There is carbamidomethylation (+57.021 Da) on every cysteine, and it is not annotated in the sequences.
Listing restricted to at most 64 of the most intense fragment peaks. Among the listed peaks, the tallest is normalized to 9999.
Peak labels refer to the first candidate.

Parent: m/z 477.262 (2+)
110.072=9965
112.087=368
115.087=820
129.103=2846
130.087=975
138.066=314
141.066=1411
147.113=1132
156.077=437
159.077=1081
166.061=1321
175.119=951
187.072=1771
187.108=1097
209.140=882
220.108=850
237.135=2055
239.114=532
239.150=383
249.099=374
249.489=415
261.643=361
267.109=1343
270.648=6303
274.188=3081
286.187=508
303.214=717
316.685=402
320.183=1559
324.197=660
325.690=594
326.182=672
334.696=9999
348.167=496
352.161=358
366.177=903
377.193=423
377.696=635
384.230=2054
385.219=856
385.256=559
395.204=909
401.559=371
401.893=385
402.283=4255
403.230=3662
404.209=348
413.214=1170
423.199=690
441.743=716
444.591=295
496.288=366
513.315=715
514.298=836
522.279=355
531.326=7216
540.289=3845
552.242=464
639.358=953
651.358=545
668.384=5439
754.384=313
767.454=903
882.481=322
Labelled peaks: immonium R-NH3 at 112.087; y1 at 175.119; y2-NH3 at 286.187; y2 at 303.214; y3-NH3 at 385.256; y3 at 402.283; y6-H2O++ at 404.209; y6++ at 413.214; y4-H2O at 513.315; y4-NH3 at 514.298; y4 at 531.326
Assignment: KM(ox)FEVKR (very likely)
Mods: oxidation on M2
Share of listed intensity explained: 18%
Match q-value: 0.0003
Protein match: Coiled-coil domain-containing protein 134 (Ccdc134, Q8C7V8)
Measured neutral mass: 952.509 Da

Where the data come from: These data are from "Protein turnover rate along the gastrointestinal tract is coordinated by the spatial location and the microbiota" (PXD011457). The sample material stems from Mus musculus. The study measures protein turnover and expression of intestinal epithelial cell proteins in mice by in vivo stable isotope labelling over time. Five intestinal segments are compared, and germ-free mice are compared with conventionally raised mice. Experimental condition: fraction: SAX fraction pH 11. Proteins were cut into peptides with trypsin. The data were collected using HCD fragmentation.